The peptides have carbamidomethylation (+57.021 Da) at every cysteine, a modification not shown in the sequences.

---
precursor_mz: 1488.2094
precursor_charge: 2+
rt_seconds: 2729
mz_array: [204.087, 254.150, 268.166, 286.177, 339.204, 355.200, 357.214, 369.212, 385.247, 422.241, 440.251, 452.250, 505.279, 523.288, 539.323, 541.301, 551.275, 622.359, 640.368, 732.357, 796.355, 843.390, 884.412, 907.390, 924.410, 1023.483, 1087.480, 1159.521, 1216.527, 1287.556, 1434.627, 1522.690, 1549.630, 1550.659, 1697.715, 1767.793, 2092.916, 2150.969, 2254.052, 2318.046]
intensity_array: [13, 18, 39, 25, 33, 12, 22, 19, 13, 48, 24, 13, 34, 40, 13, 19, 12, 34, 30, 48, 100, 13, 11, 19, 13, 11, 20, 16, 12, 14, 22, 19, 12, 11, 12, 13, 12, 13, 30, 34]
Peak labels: 254.150 is int. GPV, 268.166 is b(3)-H2O, 286.177 is b(3), 357.214 is int. SVVA, 385.247 is b(4), 422.241 is int. PAGPV, 539.323 is b(6)-H2O, 640.368 is b(7)-H2O, 732.357 is y(6)-CH4SO, 796.355 is y(6), 907.390 is y(7)-NH3, 924.410 is y(7), 1023.483 is y(8)-CH4SO, 1087.480 is y(8), 1159.521 is y(20)++, 1216.527 is y(9), 1287.556 is y(10), 1434.627 is y(11), 1549.630 is y(12), 2092.916 is y(17), 2254.052 is y(20)-CH4SO, 2318.046 is y(20)
Proposed sequence: VSVVATTPAGPVEAFDFAEYQPEM[Oxidation]FEK
P(correct): 90%
Elemental formula: C136H199N29O44S; Monoisotopic mass: 2974.3946 Da; Matched intensity: 62%; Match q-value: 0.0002; Neutral mass: 2974.404 Da

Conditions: The biological source of the sample is Sus scrofa domesticus. Porcine hearts decellularized and processed to ECM hydrogel; bottom-up proteomics digestion; LC-MS/MS on Q Exactive HF. Sample conditions: material: decellularized heart extracellular matrix hydrogel. Digestion: trypsin. Fragmentation by HCD; spectra measured on Q Exactive HF.